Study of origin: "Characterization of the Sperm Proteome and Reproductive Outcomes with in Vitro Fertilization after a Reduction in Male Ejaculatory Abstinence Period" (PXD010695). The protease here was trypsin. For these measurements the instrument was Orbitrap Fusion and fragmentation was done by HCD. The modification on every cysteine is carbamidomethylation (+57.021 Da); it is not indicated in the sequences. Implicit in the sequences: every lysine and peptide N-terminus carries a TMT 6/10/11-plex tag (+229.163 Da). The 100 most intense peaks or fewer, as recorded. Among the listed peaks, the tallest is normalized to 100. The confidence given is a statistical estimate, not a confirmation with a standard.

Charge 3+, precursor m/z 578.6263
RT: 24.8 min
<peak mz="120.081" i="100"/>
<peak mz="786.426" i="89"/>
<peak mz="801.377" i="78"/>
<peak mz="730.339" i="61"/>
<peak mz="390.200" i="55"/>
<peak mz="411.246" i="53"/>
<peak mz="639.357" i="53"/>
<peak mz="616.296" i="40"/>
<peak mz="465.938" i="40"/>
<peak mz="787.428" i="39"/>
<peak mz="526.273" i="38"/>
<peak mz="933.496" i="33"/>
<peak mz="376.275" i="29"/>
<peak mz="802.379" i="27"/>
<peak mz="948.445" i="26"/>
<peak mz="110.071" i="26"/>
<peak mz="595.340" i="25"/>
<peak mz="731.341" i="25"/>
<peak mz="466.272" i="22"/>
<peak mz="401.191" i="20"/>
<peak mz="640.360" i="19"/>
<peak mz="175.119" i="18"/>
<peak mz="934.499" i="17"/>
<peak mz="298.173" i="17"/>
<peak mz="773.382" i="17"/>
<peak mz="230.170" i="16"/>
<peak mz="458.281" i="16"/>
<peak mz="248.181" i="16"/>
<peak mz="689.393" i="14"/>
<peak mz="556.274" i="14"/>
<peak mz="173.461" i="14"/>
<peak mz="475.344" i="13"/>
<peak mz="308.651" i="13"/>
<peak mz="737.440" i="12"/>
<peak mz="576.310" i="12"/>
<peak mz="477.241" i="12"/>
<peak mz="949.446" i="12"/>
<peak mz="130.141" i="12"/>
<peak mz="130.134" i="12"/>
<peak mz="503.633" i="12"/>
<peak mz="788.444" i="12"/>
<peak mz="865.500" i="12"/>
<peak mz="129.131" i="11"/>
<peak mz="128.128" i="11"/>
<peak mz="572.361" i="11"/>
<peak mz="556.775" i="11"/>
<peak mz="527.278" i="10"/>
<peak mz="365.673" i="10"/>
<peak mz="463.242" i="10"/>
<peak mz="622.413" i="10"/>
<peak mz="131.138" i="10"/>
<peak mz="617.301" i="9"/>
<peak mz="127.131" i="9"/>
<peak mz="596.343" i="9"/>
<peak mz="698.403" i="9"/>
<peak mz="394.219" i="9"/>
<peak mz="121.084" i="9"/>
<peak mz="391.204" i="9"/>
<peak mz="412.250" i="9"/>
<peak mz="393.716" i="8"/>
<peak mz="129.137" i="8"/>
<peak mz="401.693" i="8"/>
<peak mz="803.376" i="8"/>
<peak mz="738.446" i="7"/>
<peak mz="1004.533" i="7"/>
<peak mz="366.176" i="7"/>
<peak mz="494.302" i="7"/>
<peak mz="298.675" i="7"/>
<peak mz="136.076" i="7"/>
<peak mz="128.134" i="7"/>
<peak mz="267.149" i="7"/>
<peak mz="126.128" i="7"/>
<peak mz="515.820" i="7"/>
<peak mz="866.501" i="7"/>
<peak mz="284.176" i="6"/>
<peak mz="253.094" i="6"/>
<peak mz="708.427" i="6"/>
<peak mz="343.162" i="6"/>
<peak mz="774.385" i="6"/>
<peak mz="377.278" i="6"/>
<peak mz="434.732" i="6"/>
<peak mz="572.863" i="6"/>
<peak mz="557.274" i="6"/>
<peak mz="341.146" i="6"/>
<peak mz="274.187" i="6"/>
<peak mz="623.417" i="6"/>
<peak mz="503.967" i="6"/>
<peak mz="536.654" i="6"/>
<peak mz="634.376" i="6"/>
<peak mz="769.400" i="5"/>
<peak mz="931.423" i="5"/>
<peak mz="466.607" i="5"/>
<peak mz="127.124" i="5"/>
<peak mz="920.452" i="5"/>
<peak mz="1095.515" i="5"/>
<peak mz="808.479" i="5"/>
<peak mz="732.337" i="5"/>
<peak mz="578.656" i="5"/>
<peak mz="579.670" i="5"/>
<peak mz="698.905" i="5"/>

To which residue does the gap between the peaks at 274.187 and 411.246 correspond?
The peaks are 137.059 apart, matching histidine (H) with residue mass 137.059.

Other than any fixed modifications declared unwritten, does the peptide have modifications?
No modifications to list.

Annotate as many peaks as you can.
110.071 immonium H, 120.081 immonium F, 121.084 immonium F iso1, 126.128 reporter ion, 127.124 reporter ion, 127.131 reporter ion, 128.128 reporter ion, 128.134 reporter ion, 129.131 reporter ion, 129.137 reporter ion, 130.134 reporter ion, 130.141 reporter ion, 131.138 reporter ion, 175.119 y1+, 230.170 cleaved tag, 253.094 int DH, 274.187 y2+, 341.146 int PEN, 366.176 int LDH, 390.200 b1+, 391.204 b1+ iso1, 393.716 y6++, 394.219 y3-NH3+, 411.246 y3+, 412.250 y3+ iso1, 526.273 y4+, 527.278 y4+ iso1, 616.296 b3+, 617.301 b3+ iso1, 639.357 y5+, 640.360 y5+ iso1, 730.339 b4+, 731.341 b4+ iso1, 769.400 y6-NH3+, 773.382 a5+, 774.385 a5+ iso1, 786.426 y6+, 787.428 y6+ iso1, 801.377 b5+, 802.379 b5+ iso1, 803.376 b5+ iso2, 920.452 a6+, 931.423 b6-NH3+, 933.496 y7+, 934.499 y7+ iso1, 948.445 b6+, 949.446 b6+ iso1, 1004.533 y8+, 1095.515 b7+

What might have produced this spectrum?
CPENAFFLDHVR - very high, 99%